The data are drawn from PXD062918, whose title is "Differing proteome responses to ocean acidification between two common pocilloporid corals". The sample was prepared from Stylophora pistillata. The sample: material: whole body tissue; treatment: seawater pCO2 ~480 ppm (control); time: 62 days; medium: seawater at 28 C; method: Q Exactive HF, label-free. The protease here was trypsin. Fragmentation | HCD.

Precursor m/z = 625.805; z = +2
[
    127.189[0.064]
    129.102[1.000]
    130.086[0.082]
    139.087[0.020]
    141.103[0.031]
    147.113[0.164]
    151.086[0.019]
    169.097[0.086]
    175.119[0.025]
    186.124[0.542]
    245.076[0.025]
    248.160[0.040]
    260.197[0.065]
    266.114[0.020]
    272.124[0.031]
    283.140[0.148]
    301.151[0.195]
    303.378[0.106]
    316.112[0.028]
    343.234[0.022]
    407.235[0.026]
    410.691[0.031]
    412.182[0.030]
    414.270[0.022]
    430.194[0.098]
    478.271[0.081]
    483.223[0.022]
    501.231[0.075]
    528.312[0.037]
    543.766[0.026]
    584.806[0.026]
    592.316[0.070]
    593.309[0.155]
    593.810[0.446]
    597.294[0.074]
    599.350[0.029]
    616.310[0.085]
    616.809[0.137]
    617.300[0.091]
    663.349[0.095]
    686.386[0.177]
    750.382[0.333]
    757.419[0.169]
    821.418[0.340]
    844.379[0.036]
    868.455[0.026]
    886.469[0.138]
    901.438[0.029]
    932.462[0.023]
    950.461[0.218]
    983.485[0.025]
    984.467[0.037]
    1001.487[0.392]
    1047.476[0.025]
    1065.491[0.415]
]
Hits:
- GKDEASANAM(ox)LK	0.99
Molecular formula: C50H87N15O20S
Calculated monoisotopic mass: 1249.5973 Da
Matched intensity: 84%
Bond coverage: 11 of 11
From protein: Spectrin beta chain, non-erythrocytic 1 (SPTBN1, A0A2B4S1X7)
Precursor neutral mass: 1249.595 Da
Residues the ladder does not order: none
Marked peaks:
129.102: y1-H2O
130.086: y1-NH3
147.113: y1
169.097: b2-NH3
186.124: b2
245.076: DE internal
260.197: y2
283.140: b3-H2O
301.151: b3
316.112: DEA internal
343.234: y3-CH4SO
407.235: y3
412.182: b4-H2O
414.270: y4-CH4SO
430.194: b4
478.271: y4
483.223: b5-H2O
501.231: b5
528.312: y5-CH4SO
592.316: y5
593.810: precursor-CH4SO^2
597.294: y11^2
599.350: y6-CH4SO
663.349: y6
686.386: y7-CH4SO
750.382: y7
757.419: y8-CH4SO
821.418: y8
844.379: b9
886.469: y9-CH4SO
950.461: y9
1001.487: y10-CH4SO
1047.476: y10-H2O
1065.491: y10